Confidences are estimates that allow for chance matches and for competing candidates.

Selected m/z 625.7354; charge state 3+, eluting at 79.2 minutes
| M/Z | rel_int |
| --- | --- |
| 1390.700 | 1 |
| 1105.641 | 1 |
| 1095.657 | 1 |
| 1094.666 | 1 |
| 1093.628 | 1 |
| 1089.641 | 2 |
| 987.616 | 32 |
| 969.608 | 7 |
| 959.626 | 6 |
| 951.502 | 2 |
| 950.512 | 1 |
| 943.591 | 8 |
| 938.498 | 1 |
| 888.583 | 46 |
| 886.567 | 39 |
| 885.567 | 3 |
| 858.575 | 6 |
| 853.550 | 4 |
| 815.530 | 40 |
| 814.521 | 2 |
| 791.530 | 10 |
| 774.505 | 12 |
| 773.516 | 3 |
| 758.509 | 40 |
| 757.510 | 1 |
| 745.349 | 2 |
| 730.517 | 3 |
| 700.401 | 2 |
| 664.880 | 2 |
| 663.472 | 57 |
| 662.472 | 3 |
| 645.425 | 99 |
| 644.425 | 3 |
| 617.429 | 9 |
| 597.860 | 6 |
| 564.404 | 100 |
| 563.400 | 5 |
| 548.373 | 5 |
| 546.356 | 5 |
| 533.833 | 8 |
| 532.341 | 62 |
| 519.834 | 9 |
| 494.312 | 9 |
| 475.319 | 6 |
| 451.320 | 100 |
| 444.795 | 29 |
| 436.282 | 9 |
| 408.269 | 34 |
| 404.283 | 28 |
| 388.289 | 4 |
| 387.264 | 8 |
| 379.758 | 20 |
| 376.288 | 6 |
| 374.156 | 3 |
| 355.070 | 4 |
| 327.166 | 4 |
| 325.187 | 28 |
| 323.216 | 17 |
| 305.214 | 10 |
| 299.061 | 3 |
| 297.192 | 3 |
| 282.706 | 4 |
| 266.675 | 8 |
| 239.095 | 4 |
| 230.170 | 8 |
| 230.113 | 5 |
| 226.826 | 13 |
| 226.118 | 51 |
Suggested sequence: (tmtpro)-VQLLGATPQVIK(tmtpro) - 99%
Molecular formula: C74[13C]14H153N17[15N]4O22
Calculated monoisotopic mass: 1874.1850 Da
Bond coverage: 11 of 11
Precursor neutral mass: 1874.184 Da
Assignments: 226.118 int. PQ, 230.113 int. GAT, 282.706 y2^2, 305.214 tag ion, 325.187 int. PQV, 327.166 int. TPQ, 376.288 a1, 404.283 b1, 436.282 y5-NH3^2, 444.795 y5^2, 451.320 y1, 532.341 b2, 564.404 y2, 617.429 a3, 645.425 b3, 663.472 y3, 730.517 a4, 758.509 b4, 773.516 y4-H2O, 774.505 y4-NH3, 791.530 y4, 815.530 b5, 858.575 a6, 886.567 b6, 888.583 y5, 959.626 a7, 969.608 b7-H2O, 987.616 b7

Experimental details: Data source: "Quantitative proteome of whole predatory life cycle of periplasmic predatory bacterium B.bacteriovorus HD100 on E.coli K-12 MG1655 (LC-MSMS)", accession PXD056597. The biological source of the sample is Bdellovibrio bacteriovorus HD100. Sample conditions: strain: HD100 and K-12 MG1655; material: cell pellet; genotype: wild type; medium: Ca/HEPES buffer. Digested with trypsin. The measurements were made on Orbitrap Fusion Lumos.